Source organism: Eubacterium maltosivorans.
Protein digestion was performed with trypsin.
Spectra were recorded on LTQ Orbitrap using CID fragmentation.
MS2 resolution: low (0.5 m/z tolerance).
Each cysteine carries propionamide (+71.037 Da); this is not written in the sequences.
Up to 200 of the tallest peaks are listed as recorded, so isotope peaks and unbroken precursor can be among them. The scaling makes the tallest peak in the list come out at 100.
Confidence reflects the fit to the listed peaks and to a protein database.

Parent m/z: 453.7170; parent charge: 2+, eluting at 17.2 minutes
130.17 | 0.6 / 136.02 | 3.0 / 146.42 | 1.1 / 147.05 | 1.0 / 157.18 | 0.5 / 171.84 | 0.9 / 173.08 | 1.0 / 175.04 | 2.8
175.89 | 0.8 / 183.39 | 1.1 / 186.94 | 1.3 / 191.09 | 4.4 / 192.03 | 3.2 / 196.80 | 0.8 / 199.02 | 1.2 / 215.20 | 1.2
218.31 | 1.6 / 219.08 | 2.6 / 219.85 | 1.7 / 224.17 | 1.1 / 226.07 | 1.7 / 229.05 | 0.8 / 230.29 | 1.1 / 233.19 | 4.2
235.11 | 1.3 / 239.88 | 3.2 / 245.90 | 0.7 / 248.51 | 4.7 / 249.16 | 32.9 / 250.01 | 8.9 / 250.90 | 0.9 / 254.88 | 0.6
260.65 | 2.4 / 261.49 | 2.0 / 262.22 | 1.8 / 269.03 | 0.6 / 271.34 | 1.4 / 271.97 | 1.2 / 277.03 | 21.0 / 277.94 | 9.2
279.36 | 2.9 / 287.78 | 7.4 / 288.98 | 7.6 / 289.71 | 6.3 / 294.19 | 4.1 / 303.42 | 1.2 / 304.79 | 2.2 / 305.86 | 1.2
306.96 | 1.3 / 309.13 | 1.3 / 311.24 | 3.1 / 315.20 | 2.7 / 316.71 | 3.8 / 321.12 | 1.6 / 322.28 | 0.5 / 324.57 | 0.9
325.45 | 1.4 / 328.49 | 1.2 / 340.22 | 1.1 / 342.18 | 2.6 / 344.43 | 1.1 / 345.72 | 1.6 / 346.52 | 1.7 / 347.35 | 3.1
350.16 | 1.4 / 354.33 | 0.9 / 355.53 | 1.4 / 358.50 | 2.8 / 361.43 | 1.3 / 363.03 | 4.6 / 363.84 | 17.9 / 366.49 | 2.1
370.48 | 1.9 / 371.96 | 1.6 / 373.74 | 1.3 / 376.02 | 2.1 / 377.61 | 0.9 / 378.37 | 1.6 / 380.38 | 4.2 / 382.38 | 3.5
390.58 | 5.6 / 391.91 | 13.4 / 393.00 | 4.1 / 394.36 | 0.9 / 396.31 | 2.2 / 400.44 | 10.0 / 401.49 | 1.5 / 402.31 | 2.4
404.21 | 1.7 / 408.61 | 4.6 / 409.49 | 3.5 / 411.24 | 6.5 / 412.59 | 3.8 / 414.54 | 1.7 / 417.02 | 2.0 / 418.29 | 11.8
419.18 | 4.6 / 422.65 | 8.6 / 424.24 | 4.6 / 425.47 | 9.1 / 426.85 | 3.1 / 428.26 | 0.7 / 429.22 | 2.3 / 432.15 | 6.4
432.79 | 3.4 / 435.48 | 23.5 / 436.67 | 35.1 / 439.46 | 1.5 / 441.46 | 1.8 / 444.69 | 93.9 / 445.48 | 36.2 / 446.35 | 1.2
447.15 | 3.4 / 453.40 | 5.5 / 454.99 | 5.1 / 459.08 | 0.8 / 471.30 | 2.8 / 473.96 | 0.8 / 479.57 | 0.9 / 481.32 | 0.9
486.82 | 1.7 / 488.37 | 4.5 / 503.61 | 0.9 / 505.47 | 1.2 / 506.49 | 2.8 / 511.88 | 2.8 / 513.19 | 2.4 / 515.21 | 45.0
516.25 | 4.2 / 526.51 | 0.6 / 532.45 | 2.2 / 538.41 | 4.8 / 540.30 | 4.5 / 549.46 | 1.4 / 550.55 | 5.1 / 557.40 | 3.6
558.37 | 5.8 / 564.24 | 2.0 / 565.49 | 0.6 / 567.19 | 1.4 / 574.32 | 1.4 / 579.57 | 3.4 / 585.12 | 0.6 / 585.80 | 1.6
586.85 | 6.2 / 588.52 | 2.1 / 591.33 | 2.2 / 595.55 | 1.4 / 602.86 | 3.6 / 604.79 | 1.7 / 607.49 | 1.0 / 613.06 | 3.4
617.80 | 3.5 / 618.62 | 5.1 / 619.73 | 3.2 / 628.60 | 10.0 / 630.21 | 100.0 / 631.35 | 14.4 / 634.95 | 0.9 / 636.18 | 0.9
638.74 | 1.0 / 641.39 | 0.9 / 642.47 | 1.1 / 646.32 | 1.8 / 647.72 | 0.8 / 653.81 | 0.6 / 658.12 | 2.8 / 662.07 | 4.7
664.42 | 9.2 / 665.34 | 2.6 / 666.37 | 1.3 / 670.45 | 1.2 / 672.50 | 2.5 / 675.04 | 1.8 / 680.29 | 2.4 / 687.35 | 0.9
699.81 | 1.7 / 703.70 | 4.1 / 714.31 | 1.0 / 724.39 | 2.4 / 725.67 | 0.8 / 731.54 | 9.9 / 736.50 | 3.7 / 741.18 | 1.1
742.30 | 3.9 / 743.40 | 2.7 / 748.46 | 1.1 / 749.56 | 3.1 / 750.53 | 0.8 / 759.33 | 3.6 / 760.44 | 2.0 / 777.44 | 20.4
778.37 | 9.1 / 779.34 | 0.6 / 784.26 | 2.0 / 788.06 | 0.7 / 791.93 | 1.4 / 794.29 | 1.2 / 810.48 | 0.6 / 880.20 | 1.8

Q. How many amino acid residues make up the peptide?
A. It has 7 residues.

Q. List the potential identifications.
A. YIDPRNE
Match confidence: 0.90

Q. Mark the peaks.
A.
  249.16 a(2)
  277.03 b(2)
  391.91 b(3)
  393.00 b(3) isotope
  418.29 y(3)
  419.18 y(3) isotope
  444.69 parent-H2O^2+
  515.21 y(4)
  516.25 y(4) isotope
  630.21 y(5)
  631.35 y(5) isotope
  742.30 b(6)-NH3
  759.33 b(6)
  760.44 b(6) isotope

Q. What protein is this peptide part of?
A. NIF system FeS cluster assembly NifU N-terminal domain-containing protein (CPZ25_016670, A0A4P9CB76), residues 224 to 230.

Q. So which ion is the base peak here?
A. Peak m/z 630.21 -> y(5): the last 5 residues (DPRNE), charge 1+.

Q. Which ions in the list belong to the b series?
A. b2, b3 and b6.

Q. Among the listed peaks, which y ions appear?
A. y3, y4 and y5.